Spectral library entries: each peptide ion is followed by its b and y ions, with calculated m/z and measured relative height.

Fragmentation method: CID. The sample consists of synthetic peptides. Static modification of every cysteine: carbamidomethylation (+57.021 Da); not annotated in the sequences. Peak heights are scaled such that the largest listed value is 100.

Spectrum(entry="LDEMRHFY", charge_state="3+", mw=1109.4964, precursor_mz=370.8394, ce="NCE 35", mz_values=np.array([182.081, 229.118, 329.150, 358.161, 377.179, 391.684, 441.700, 465.219, 466.208, 499.213]), intensity_values=np.array([3, 4, 4, 1, 3, 4, 22, 3, 2, 100]), ion=["y1", "b2", "y2", "b3", "y5^2", "b6^2", "y6^2", "b7^2", "y3", "y7^2"])

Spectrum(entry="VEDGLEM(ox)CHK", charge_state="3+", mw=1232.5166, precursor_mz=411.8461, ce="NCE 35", mz_values=np.array([229.118, 344.145, 445.697, 503.210, 567.731]), intensity_values=np.array([14, 1, 10, 100, 46]), ion=["b2", "b3", "y7^2", "y8^2", "y9^2"])

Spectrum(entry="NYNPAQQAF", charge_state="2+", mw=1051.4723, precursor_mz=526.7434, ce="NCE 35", mz_values=np.array([166.086, 237.123, 278.114, 365.182, 392.156, 489.209, 493.241, 560.246, 564.278, 661.330, 688.305, 775.373, 816.363, 887.401]), intensity_values=np.array([58, 17, 75, 56, 39, 19, 53, 42, 6, 100, 58, 22, 33, 97]), ion=["y1", "y2", "b2", "y3", "b3", "b4", "y4", "b5", "y5", "y6", "b6", "y7", "b7", "b8"])

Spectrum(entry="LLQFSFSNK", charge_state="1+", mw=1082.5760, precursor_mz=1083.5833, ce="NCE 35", mz_values=np.array([348.188, 355.234, 495.256, 502.302, 582.288, 589.334, 729.357, 736.403, 823.435, 857.415, 937.478, 970.499]), intensity_values=np.array([16, 15, 51, 15, 81, 16, 100, 22, 24, 53, 13, 16]), ion=["y3", "b3", "y4", "b4", "y5", "b5", "y6", "b6", "b7", "y7", "b8", "y8"])

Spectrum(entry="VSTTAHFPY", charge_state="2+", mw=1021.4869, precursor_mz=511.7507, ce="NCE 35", mz_values=np.array([182.081, 187.108, 279.134, 299.153, 372.687, 389.203, 418.701, 421.214, 426.202, 460.240, 462.217, 563.261, 597.299, 634.298, 735.346, 744.367, 836.394, 841.420, 923.426]), intensity_values=np.array([80, 26, 63, 6, 11, 26, 80, 89, 29, 6, 9, 14, 20, 26, 40, 54, 100, 63, 23]), ion=["y1", "b2", "y2", "b6^2", "b7^2", "b4", "y7^2", "b8^2", "y3", "b5", "y8^2", "y4", "b6", "y5", "y6", "b7", "y7", "b8", "y8"])

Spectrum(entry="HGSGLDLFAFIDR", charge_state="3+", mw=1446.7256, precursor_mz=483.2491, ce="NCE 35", mz_values=np.array([175.119, 275.653, 290.146, 311.171, 340.672, 384.706, 403.230, 414.206, 441.248, 449.725, 452.225, 523.259, 550.298, 567.252, 579.801, 621.336, 637.314, 680.336, 768.404, 827.405, 898.442, 1045.510]), intensity_values=np.array([2, 10, 14, 12, 16, 28, 42, 63, 10, 100, 3, 46, 80, 15, 26, 60, 3, 43, 13, 15, 12, 2]), ion=["y1", "y4^2", "y2", "y5^2", "b7^2", "y6^2", "y3", "b8^2", "y7^2", "b9^2", "b5", "b10^2", "y4", "b6", "b11^2", "y5", "b12^2", "b7", "y6", "b8", "b9", "b10"])

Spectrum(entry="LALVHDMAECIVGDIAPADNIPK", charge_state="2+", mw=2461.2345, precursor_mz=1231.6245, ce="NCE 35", mz_values=np.array([471.293, 534.340, 586.320, 649.367, 657.357, 754.409, 762.863, 780.407, 806.406, 825.446, 851.444, 938.531, 980.487, 1033.488, 1053.557, 1083.022, 1110.579, 1139.564, 1140.518, 1175.083, 1209.647, 1253.602, 1322.731, 1352.670, 1409.692, 1482.762, 1524.719, 1611.805, 1637.803, 1682.842, 1708.840, 1805.892, 1813.882, 1876.930, 1928.909, 1991.957]), intensity_values=np.array([11, 4, 4, 9, 2, 68, 1, 10, 2, 35, 13, 32, 22, 20, 15, 8, 73, 4, 17, 3, 30, 22, 10, 62, 13, 19, 40, 15, 47, 12, 100, 2, 11, 4, 9, 15]), ion=["y4", "b5", "y5", "b6", "y6", "y7", "b14^2", "b7", "y15^2", "y8", "b8", "y9", "b9", "y19^2", "y10", "y20^2", "y11", "y21^2", "b10", "y22^2", "y12", "b11", "y13", "b12", "b13", "y14", "b14", "y15", "b15", "y16", "b16", "b17", "y17", "b18", "y18", "b19"])

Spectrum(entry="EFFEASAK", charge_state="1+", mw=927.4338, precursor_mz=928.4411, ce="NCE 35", mz_values=np.array([277.118, 305.182, 376.219, 424.187, 505.262, 553.229, 624.266, 652.330, 711.298, 782.336, 799.398]), intensity_values=np.array([57, 52, 84, 59, 55, 26, 45, 100, 41, 62, 95]), ion=["b2", "y3", "y4", "b3", "y5", "b4", "b5", "y6", "b6", "b7", "y7"])

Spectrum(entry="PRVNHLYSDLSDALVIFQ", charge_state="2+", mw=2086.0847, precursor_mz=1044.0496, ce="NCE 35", mz_values=np.array([407.229, 467.272, 506.297, 604.331, 690.419, 699.344, 717.415, 734.863, 791.405, 840.939, 880.479, 897.481, 967.511, 971.015, 1005.562, 1082.538, 1195.622, 1282.654, 1397.681, 1468.718, 1581.802, 1680.870, 1793.954]), intensity_values=np.array([2, 1, 2, 2, 4, 8, 6, 16, 32, 64, 10, 100, 1, 72, 2, 10, 6, 2, 11, 4, 7, 10, 4]), ion=["y3", "b4", "y4", "b5", "y6", "b12^2", "b6", "b13^2", "b14^2", "b15^2", "b7", "b16^2", "b8", "b17^2", "y9", "b9", "b10", "b11", "b12", "b13", "b14", "b15", "b16"])

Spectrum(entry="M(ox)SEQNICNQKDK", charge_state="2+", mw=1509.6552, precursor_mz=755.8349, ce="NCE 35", mz_values=np.array([235.075, 262.140, 364.117, 390.235, 453.229, 492.176, 510.251, 518.293, 574.280, 606.219, 625.269, 632.336, 638.801, 682.317, 719.303, 792.367, 879.333, 905.451, 993.376, 1019.494, 1121.435, 1147.552, 1249.530, 1276.595, 1363.627, 1364.557]), intensity_values=np.array([9, 14, 20, 14, 4, 7, 1, 14, 17, 16, 3, 43, 43, 36, 59, 100, 10, 30, 12, 45, 14, 29, 4, 7, 3, 23]), ion=["b2", "y2", "b3", "y3", "y7^2", "b4", "y8^2", "y4", "y9^2", "b5", "b10^2", "y5", "y10^2", "y11^2", "b6", "y6", "b7", "y7", "b8", "y8", "b9", "y9", "b10", "y10", "y11", "b11"])

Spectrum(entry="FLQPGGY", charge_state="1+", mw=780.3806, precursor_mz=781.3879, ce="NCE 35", mz_values=np.array([296.124, 389.218, 393.177, 486.271, 521.235, 543.293, 600.314]), intensity_values=np.array([2, 7, 100, 1, 10, 3, 9]), ion=["y3", "b3", "y4", "b4", "y5", "b5", "b6"])